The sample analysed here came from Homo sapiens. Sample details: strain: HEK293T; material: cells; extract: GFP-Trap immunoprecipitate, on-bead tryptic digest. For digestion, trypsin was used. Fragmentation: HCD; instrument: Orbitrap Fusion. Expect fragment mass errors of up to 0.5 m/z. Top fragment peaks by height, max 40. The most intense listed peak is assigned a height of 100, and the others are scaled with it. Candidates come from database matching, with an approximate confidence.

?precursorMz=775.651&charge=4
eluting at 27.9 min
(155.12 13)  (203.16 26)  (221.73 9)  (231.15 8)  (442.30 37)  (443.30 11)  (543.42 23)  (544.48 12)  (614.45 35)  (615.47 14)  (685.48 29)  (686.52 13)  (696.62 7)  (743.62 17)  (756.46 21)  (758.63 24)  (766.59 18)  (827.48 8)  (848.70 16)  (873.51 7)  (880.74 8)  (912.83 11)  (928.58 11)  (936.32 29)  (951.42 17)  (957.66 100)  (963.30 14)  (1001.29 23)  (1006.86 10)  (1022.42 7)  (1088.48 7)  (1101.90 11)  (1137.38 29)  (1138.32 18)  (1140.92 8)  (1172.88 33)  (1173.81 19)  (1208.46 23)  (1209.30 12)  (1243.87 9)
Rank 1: VMSTQRVANTSTQTM(+15.99)GPRPAAAAAAATPAVR
Confidence: 0.99
PTMs: oxidation on M15; Calculated monoisotopic mass: 3098.5713 Da; Bond coverage: 15 of 30; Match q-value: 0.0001; Taxon: Homo sapiens; Precursor neutral mass: 3098.575 Da; Residues whose order the peaks leave open: T4-A8, N9-T10, T14-A21, P28-R31
Assignments: 203.16 a2, 221.73 y4(2+), 231.15 b2, 442.30 y4, 443.30 y4 isotope, 543.42 y5, 614.45 y6, 615.47 y6 isotope, 685.48 y7, 686.52 y7 isotope, 756.46 y8, 758.63 b22(3+), 827.48 y9, 848.70 y18(2+), 873.51 b8, 912.83 y19(2+), 928.58 y28(3+), 957.66 y29(3+), 963.30 y20(2+), 1001.29 y30(3+), 1006.86 y21(2+), 1088.48 b10, 1101.90 b21(2+), 1137.38 b22(2+), 1172.88 b23(2+), 1208.46 b24(2+), 1243.87 b25(2+)